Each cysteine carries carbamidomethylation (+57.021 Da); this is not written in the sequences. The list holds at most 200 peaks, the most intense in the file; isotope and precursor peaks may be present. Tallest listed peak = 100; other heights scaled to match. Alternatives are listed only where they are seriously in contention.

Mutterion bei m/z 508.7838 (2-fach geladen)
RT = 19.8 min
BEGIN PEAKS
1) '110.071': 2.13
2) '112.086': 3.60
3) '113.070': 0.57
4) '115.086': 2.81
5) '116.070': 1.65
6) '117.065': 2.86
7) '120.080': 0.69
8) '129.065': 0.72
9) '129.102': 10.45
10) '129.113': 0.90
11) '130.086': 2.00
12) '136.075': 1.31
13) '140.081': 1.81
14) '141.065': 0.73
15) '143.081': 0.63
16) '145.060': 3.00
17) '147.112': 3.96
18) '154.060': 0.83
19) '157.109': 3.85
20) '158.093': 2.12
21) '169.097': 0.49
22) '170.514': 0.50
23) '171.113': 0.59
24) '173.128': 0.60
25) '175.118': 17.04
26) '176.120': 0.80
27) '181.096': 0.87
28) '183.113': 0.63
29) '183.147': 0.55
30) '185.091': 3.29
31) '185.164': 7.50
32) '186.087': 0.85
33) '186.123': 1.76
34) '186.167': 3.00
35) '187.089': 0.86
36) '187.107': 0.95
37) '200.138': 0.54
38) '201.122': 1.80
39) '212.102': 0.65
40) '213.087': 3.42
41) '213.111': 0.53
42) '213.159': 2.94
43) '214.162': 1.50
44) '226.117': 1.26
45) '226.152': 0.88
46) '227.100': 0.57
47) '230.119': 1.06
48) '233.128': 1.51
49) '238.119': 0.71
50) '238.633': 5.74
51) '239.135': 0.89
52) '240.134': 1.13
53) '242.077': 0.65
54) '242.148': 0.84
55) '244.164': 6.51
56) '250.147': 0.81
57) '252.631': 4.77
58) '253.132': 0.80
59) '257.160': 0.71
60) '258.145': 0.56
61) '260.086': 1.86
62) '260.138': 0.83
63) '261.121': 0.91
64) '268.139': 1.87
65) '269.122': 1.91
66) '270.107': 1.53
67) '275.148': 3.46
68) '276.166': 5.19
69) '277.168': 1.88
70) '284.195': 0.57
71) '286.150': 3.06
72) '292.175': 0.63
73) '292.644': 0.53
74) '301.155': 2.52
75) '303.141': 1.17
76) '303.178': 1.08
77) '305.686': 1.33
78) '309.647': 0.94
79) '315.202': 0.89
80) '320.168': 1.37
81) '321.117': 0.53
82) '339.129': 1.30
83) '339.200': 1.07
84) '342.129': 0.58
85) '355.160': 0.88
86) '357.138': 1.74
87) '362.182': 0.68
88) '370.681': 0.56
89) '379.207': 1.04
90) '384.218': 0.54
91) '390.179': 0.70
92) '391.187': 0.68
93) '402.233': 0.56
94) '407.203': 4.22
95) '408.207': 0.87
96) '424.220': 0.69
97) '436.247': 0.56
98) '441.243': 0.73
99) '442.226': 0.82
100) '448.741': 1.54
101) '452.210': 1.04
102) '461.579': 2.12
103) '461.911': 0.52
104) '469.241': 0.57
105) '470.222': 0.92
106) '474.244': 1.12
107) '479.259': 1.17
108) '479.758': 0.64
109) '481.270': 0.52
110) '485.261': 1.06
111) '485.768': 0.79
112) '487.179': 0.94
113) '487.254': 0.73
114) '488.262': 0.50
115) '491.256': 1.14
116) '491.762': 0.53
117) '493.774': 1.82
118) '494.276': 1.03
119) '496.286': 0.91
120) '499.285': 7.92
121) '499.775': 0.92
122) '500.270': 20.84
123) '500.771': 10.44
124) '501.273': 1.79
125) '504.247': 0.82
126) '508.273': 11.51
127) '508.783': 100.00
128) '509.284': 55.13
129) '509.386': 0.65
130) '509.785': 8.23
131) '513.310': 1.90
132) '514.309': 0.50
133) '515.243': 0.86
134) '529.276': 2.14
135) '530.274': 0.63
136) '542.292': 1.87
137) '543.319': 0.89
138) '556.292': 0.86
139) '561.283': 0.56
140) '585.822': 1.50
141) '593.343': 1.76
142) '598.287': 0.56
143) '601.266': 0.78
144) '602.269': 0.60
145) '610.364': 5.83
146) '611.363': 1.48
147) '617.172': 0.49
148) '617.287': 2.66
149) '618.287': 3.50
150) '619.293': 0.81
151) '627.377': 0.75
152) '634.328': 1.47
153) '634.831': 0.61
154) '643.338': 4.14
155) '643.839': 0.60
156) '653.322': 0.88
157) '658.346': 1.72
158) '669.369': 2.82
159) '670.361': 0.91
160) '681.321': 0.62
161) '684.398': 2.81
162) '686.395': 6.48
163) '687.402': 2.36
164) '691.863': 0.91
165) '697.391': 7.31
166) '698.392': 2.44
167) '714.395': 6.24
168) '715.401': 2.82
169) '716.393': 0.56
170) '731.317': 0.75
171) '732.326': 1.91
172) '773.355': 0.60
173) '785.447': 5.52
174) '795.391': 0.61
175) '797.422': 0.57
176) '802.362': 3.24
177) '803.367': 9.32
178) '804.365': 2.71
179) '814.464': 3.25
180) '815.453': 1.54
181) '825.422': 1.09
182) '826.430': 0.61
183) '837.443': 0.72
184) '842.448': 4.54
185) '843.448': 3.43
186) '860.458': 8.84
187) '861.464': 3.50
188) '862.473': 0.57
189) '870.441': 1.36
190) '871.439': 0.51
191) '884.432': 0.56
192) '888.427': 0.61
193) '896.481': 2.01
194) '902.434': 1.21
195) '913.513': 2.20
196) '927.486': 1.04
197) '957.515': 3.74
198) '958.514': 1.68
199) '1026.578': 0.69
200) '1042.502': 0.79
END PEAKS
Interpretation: RYSPPIQR 99%
Elemental formula: C45H73N15O12; Calculated monoisotopic mass: 1015.5563 Da; Precursor mass error: -3.2 ppm; Share of listed intensity explained: 56%; Bond coverage: 7 of 7; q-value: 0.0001; Protein: Serine/arginine repetitive matrix protein 1 (SRRM1, Q8IYB3); Position in protein: 595-602; Taxon: Homo sapiens; Observed mass: 1015.553 Da
Fragment assignments: y1 = 175.118, y2 = 303.178, y4 = 513.310, y4²⁺ = 257.160, y5 = 610.364, y5²⁺ = 305.686, y6 = 697.391, y7 = 860.458, b2 = 320.168, b3 = 407.203, b4 = 504.247, b4²⁺ = 252.631, b5²⁺ = 301.155, b6 = 714.395, b7 = 842.448, y1-H2O = 157.109, y1-NH3 = 158.093, y2-NH3 = 286.150, y4-NH3 = 496.286, y5-NH3 = 593.343, b2-NH3 = 303.141, b3-NH3 = 390.179, b5-NH3²⁺ = 292.644, b7-NH3 = 825.422, a1 = 129.113, a2 = 292.175, a3 = 379.207, a6 = 686.395, precursor-H2O²⁺ = 499.775, precursor-NH3²⁺ = 500.270, precursor²⁺ = 508.783, PIQ internal = 339.200, imm R-NH3 = 112.086, imm Y = 136.075, y1 iso1 = 176.120, b4²⁺ iso1 = 253.132, b3 iso1 = 408.207, precursor-NH3²⁺ iso1 = 500.771, precursor-NH3²⁺ iso2 = 501.273, precursor²⁺ iso1 = 509.284, precursor²⁺ iso2 = 509.785, y4 iso1 = 514.309, y5 iso1 = 611.363, a6 iso1 = 687.402, y6 iso1 = 698.392, b6 iso1 = 715.401, b7-NH3 iso1 = 826.430, b7 iso1 = 843.448, y7 iso1 = 861.464, y7 iso2 = 862.473

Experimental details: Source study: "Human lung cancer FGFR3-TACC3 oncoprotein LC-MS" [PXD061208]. The analysed material came from Homo sapiens. Proteolytic enzyme: trypsin. Instrument: Orbitrap Exploris 480; fragmentation: HCD.